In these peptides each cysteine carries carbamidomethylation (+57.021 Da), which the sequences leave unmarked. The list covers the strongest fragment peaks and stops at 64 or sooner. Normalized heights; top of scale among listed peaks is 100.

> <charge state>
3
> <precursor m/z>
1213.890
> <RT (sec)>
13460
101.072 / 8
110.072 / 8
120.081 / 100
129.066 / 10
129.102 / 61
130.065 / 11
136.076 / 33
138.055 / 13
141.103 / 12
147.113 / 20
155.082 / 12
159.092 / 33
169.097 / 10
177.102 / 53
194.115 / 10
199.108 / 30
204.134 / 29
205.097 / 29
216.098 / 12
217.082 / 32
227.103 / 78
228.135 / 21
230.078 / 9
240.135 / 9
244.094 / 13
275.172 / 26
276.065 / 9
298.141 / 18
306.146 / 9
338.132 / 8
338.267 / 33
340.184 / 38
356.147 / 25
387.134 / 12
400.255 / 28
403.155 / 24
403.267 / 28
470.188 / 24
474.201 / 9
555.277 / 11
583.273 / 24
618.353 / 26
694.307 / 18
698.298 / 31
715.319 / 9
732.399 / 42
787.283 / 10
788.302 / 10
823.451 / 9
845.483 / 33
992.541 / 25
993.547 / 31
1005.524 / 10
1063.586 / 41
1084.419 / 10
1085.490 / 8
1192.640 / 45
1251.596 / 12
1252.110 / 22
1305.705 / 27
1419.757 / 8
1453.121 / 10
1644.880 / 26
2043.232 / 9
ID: GFTDADNTWEPEEN(+0.98)LDCPELIEAFLNSQKAGK
Confidence in the match: 45%
Could also be: GFTDADNTWEPEENLDCPELIEAFLNSQKAGK as its M+1 isotope [30%]; GFTDADN(+0.98)TWEPEENLDCPELIEAFLNSQKAGK [15%]
Protein: Chromobox protein homolog 3 (CBX3, Q13185) | Residues: 53-84
Fragment matches (best match):
147.113	y1 +K
204.134	y2 +G
275.172	y3 +A
403.267	y4 +K
618.353	y6 +SQ
732.399	y7 +N
845.483	y8 +L
992.541	y9 +F
1063.586	y10 +A
1192.640	y11 +E
1305.705	y12 +I
1644.880	y15 +PEL
1252.110	y22++
205.097	b2 +GF
306.146	b3 +T
129.102	y1-H2O
403.155	b4-H2O
474.201	b5-H2O
177.102	a2
129.066	int AG
199.108	int EP-CO
216.098	int NT
217.082	int TD
227.103	int EP
228.135	int LN
230.078	int DN
276.065	int DC
338.132	int EPE-H2O
340.184	int PEL
356.147	int EPE
387.134	int CPE
101.072	imm. Q
120.081	imm. F
159.092	imm. W
993.547	y9 M+1

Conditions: The sample derives from Homo sapiens. The sample: material: peripheral blood mononuclear cells; treatment: inflammatory stimulation; extract: nuclear proteins; method: Q Exactive LC-MS/MS. The enzyme used for digestion was trypsin. Peptides were fragmented with HCD.